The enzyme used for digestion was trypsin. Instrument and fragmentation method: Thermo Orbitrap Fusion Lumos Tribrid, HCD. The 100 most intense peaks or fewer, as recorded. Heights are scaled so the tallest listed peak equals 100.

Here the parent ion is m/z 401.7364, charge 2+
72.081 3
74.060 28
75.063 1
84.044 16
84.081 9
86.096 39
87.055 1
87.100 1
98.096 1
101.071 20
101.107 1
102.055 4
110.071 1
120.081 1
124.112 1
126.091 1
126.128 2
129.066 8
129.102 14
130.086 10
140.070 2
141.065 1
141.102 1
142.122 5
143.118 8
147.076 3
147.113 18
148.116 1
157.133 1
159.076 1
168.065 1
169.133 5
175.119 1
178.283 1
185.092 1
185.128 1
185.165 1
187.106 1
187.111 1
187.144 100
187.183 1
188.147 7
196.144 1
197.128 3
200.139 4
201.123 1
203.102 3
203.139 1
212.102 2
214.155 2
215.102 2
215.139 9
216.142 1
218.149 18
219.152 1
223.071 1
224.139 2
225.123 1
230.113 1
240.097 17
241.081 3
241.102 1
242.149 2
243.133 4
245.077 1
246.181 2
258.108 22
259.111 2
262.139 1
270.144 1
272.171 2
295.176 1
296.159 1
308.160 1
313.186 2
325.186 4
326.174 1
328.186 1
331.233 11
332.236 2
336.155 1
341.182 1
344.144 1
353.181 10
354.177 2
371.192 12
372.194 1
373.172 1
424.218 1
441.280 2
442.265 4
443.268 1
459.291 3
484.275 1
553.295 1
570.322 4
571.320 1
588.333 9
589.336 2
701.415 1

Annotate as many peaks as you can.
147.113 is y1 | 218.149 is y2 | 331.233 is y3 | 459.291 is y4 | 588.333 is y5 | 701.415 is y6 | 215.139 is b2 | 129.102 is y1-H2O | 130.086 is y1-NH3 | 200.139 is y2-H2O | 201.123 is y2-NH3 | 441.280 is y4-H2O | 442.265 is y4-NH3 | 570.322 is y5-H2O | 197.128 is b2-H2O | 326.174 is b3-H2O | 74.060 is a1 | 187.144 is a2 | 157.133 is int(LA-CO) | 185.128 is int(LA) | 214.155 is int(QL-CO) | 225.123 is int(LE-H2O) | 230.113 is int(EQ-CO) | 240.097 is int(EQ-H2O) | 242.149 is int(QL) | 243.133 is int(LE) | 258.108 is int(EQ) | 313.186 is int(QLA) | 353.181 is int(LEQ-H2O) | 371.192 is int(LEQ) | 484.275 is int(LEQL) | 84.044 is E-H2O immonium | 84.081 is K-NH3 immonium | 86.096 is L/I immonium | 101.071 is Q immonium | 101.107 is K immonium | 102.055 is E immonium | 75.063 is a1 iso1 | 87.100 is L/I immonium iso1 | 148.116 is y1 iso1 | 188.147 is a2 iso1 | 216.142 is b2 iso1 | 219.152 is y2 iso1 | 241.102 is int(EQ-H2O) iso1 | 259.111 is int(EQ) iso1 | 332.236 is y3 iso1 | 372.194 is int(LEQ) iso1 | 443.268 is y4-NH3 iso1 | 571.320 is y5-H2O iso1 | 589.336 is y5 iso1

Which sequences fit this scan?
TLEQLAK [highly likely]

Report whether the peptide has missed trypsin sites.
Missed sites: 0.

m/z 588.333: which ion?
The peak at m/z 588.333 comes from y5, that is, the last 5 residues (EQLAK), charge 1+.